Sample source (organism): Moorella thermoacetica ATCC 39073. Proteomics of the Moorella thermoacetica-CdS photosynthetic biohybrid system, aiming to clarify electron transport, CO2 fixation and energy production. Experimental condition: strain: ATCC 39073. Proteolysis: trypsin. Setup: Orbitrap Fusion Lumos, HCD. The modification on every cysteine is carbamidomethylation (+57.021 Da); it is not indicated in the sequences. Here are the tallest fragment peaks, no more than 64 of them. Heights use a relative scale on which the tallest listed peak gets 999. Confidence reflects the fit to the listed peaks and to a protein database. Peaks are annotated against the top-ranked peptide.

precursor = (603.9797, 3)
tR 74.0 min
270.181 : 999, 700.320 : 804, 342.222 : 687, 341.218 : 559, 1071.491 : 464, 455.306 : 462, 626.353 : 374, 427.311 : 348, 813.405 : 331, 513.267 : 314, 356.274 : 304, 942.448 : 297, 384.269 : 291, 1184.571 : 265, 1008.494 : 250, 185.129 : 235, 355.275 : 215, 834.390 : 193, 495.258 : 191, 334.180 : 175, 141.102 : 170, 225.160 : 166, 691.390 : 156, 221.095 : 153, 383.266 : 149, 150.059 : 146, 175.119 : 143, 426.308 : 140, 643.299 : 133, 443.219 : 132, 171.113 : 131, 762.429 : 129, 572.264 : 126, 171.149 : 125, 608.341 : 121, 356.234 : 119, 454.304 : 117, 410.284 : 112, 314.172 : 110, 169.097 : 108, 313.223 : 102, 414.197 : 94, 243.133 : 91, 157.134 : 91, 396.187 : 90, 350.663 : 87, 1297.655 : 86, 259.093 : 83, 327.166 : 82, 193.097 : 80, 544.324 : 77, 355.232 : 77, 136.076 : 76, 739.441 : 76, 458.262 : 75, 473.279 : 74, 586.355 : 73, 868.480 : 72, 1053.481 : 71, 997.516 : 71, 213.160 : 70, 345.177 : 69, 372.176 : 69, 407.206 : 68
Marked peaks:
- y1 +R, 175.12
- y3 +HM, 443.22
- y4 +E, 572.26
- y5 +A, 643.30
- y6 +G, 700.32
- y6²⁺, 350.66
- y7 +L, 813.41
- y7²⁺, 407.21
- y8 +E, 942.45
- y9 +E, 1071.49
- y10 +I, 1184.57
- y11 +I, 1297.66
- b2 +PA, 169.10
- b5 +SGT, 414.20
- b6 +V, 513.27
- b7 +I, 626.35
- b8 +I, 739.44
- b9 +E, 868.48
- b10 +E, 997.52
- y9-H2O, 1053.48
- b5-H2O, 396.19
- b6-H2O, 495.26
- b7-H2O, 608.34
- a2, 141.10
- internal SGTV, 345.18
- internal IEE, 372.18
Likeliest peptide: PASGTVIIEELGAEHMR, probability 0.99
Modifications: none; Elemental formula: C77H128N22O26S; Calculated mass: 1808.9091 Da; Precursor mass error: +4.5 ppm; Share of listed intensity explained: 39%; Backbone bonds with an ion: 12 of 16; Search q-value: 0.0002; Measured neutral mass: 1808.917 Da; Stretches of unproven order: P1-A2, S3-T5, H15-M16